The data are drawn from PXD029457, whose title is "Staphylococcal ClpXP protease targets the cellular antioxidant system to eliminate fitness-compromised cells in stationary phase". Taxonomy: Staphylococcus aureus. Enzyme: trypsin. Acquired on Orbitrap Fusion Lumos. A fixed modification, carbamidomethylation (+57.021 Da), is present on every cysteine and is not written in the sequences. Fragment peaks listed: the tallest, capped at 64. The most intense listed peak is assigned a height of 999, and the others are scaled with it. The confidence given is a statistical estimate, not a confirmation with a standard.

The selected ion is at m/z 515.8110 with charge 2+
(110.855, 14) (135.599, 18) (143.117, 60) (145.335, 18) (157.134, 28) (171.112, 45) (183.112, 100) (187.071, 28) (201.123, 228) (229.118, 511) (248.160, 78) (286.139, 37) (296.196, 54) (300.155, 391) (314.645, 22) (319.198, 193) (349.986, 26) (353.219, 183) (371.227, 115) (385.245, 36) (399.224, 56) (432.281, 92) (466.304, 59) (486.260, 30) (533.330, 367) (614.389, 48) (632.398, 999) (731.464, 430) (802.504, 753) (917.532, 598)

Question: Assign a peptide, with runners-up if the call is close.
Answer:
1. LDAVVTIATK (prob. 99%)

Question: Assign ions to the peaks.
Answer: [(632.398, "y6"), (802.504, "y8"), (917.532, "y9"), (229.118, "b2"), (731.464, "y7"), (300.155, "b3"), (533.330, "y5"), (201.123, "a2"), (319.198, "y3"), (371.227, "a4"), (432.281, "y4"), (248.160, "y2"), (143.117, "internal-AV-CO"), (399.224, "b4"), (614.389, "y6-H2O"), (171.112, "internal-AV"), (286.139, "internal-DAV"), (385.245, "internal-VTIA"), (187.071, "internal-DA")]

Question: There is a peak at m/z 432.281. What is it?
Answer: m/z 432.281 is assigned as y4, that is, the last 4 residues (IATK), charge 1+.